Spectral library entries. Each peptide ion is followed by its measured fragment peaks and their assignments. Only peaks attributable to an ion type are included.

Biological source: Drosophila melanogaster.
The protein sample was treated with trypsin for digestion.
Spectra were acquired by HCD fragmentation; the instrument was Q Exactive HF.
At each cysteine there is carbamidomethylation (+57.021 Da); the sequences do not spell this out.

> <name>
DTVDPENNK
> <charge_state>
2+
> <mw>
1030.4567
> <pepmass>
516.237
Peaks
72.082:999 V immonium
74.061:186 T immonium
84.045:80 E-18 immonium
84.082:485 K-17 immonium
102.056:44 E immonium
129.103:953 y1-18
130.087:221 y1-17
147.113:654 y1
189.088:283 a2
199.073:160 b2-18
217.083:231 b2
261.156:156 y2
298.140:144 b3-18
375.202:59 y3
431.178:56 b4
584.273:63 y5-17
601.294:628 y5
716.317:73 y6
Match confidence: 99%

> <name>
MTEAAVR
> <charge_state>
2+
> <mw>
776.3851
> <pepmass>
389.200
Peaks
72.082:48 V immonium
74.061:195 T immonium
84.045:125 E-18 immonium
102.056:87 E immonium
104.054:999 M immonium
158.093:312 y1-17
175.120:346 y1
205.102:449 a2
215.086:151 b2-18
233.096:158 b2
257.162:108 y2-17
272.127:23 internal-EAA
274.188:79 y2
328.198:34 y3-17
345.224:168 y3
416.263:551 y4
545.307:407 y5
646.353:146 y6
Match confidence: 99%